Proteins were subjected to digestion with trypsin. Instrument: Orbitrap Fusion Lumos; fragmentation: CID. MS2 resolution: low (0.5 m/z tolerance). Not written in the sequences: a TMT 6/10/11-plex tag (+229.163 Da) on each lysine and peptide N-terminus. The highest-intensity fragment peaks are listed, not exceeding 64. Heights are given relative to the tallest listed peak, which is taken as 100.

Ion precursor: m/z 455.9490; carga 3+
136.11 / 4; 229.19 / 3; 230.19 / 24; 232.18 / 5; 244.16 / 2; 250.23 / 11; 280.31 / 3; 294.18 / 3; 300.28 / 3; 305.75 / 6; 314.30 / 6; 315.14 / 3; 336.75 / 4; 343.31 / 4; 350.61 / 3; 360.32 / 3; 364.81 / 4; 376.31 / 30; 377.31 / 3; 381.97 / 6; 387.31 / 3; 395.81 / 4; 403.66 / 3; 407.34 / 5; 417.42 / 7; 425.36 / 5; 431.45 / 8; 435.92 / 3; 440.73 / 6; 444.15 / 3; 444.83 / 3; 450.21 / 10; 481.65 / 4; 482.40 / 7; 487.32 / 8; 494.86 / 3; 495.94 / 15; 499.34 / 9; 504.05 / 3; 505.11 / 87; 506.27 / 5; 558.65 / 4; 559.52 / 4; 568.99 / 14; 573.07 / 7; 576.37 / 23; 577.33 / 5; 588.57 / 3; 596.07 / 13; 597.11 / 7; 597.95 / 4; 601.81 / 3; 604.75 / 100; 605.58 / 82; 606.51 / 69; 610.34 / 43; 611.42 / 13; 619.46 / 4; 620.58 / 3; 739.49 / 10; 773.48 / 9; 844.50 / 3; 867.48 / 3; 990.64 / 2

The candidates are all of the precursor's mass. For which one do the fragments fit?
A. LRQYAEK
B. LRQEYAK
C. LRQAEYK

Candidate A. Series b and y, matched ions: 13 for A, 11 for B and 9 for C.

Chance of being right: 0.99
Peak annotations: 610.34 -> b3-NH3, 376.31 -> y1, 576.37 -> y3, 495.94 -> b6^2, 611.42 -> b3-NH3 iso1, 250.23 -> b2^2, 450.21 -> p-H2O^3, 739.49 -> y4, 499.34 -> b2, 773.48 -> b4-NH3, 431.45 -> b5^2, 577.33 -> y3 iso1, 343.31 -> b1, 395.81 -> b4^2, 136.11 -> imm Y, 867.48 -> y5, 377.31 -> y1 iso1, 990.64 -> b6